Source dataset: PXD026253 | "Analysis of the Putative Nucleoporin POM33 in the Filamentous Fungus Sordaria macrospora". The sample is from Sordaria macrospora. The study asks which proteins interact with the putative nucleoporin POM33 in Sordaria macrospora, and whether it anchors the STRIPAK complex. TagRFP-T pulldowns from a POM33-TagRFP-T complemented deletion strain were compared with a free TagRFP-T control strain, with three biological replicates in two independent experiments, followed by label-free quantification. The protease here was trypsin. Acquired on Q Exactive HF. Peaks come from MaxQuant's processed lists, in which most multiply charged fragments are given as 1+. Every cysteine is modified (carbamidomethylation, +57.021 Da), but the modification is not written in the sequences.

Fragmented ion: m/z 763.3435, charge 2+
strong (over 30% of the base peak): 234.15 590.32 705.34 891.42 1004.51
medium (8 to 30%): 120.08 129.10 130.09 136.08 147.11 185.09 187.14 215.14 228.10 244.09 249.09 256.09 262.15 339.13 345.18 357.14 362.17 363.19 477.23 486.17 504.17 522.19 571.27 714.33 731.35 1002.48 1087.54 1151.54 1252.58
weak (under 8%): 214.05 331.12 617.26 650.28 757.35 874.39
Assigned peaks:
mz,ion
147.11,y1 +K
234.15,y2 +S
363.19,y3 +E
477.23,y4 +N
590.32,y5 +L
705.34,y6 +D
891.42,y7 +W
1004.51,y8 +L
1151.54,y9 +M(+15.99)
1252.58,y10 +T
522.19,b5
129.10,y1-H2O
130.09,y1-NH3
345.18,y3-H2O
874.39,y7-NH3
1087.54,y9-CH4SO
256.09,b3-H2O
357.14,b4-H2O
504.17,b5-H2O
571.27,b6-CH4SO
617.26,b6-H2O
757.35,b7-CH4SO
731.35,precursor-CH4SO²⁺
244.09,NE internal
249.09,TM(+15.99) internal
331.12,NES internal
362.17,TM(+15.99)L internal
Best candidate: DGTTM(+15.99)LWDLNESK (99%)
Calculated mass: 1524.6766 Da | Matched intensity: 80% | Backbone bonds with an ion: 10 of 12 | Source protein: Guanine nucleotide-binding protein subunit beta-like protein (SMACR_07639, A0A8S9A073) | Residues: 213-225 | Taxon: Sordaria macrospora | Order taken from the database: D1-T3